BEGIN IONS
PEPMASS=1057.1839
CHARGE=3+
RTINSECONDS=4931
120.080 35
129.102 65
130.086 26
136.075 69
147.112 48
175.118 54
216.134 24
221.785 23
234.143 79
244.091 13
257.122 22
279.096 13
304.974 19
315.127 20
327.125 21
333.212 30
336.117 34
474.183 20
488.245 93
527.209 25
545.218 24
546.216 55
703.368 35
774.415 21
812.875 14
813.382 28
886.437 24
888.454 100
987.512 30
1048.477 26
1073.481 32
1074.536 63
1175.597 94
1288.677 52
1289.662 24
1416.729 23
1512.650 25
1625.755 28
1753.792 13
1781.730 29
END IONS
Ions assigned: 175.12 (y1) | 216.13 (int. SK) | 244.09 (int. NE) | 257.12 (int. QQ) | 315.13 (int. NEA) | 327.13 (b3-H2O) | 474.18 (b4) | 488.25 (y4) | 527.21 (b5-H2O) | 545.22 (b5) | 703.37 (y6) | 774.42 (y7) | 813.38 (b14²⁺) | 888.45 (y8) | 987.51 (y9) | 1048.48 (b18²⁺) | 1074.54 (y10) | 1175.60 (y11) | 1288.68 (y12) | 1416.73 (y13) | 1512.65 (b13) | 1625.76 (b14) | 1753.79 (b15)
Match: ETNEAIEC(cam)HLSDLLQQLTSVNASKPSER
Estimated confidence: 99%
Also possible: none close
Modifications: carbamidomethylation on C8
Molecular formula: C131H217N39O50S
Calculated monoisotopic mass: 3168.5357 Da
Backbone bonds with an ion: 14 of 27
Organism: Mus musculus
Order taken from the database: E1-E4, I6-L13, S23-K24, P25-E27

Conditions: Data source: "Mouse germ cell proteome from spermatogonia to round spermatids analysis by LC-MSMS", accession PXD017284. Species sampled: Mus musculus. Proteomic profiling of mouse male germ cells isolated at nine sub-stages of spermatogenesis, from spermatogonia through meiosis to round spermatids. Each sample's peptides were split into five high-pH fractions and each fraction was analysed three times. Recorded for this sample: material: male germ cells; fraction: fraction 3. Digested with trypsin. Note that the data were acquired on Q Exactive HF with HCD fragmentation.